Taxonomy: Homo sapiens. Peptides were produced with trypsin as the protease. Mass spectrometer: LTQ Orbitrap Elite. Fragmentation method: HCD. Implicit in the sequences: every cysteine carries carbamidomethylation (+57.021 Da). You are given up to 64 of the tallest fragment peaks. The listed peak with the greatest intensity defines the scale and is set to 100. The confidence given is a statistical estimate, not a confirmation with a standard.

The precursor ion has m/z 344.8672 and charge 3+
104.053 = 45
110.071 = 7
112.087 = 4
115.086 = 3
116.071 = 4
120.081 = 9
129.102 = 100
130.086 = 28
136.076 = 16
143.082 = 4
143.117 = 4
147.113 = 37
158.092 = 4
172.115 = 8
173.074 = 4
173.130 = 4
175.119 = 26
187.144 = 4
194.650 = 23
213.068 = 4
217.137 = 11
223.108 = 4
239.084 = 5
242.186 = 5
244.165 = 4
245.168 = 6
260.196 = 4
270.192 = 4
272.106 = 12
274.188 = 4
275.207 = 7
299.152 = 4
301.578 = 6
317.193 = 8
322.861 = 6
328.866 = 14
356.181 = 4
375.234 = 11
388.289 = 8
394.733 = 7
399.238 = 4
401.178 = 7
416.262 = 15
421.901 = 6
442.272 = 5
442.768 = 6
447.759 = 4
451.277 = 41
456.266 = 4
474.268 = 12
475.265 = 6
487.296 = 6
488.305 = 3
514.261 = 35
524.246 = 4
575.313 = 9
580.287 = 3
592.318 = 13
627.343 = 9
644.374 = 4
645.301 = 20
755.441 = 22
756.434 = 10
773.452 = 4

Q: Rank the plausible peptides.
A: MLREDLKK, probability 0.95

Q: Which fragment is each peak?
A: 104.053 M immonium | 112.087 R-NH3 immonium | 129.102 y1-H2O | 130.086 y1-NH3 | 147.113 y1 | 194.650 y3²⁺ | 217.137 a2 | 275.207 y2 | 388.289 y3 | 394.733 y6²⁺ | 399.238 int LRE | 401.178 int RED | 442.272 y7-H2O²⁺ | 442.768 y7-NH3²⁺ | 451.277 y7²⁺ | 514.261 int LRED | 645.301 b5

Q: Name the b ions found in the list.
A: b5.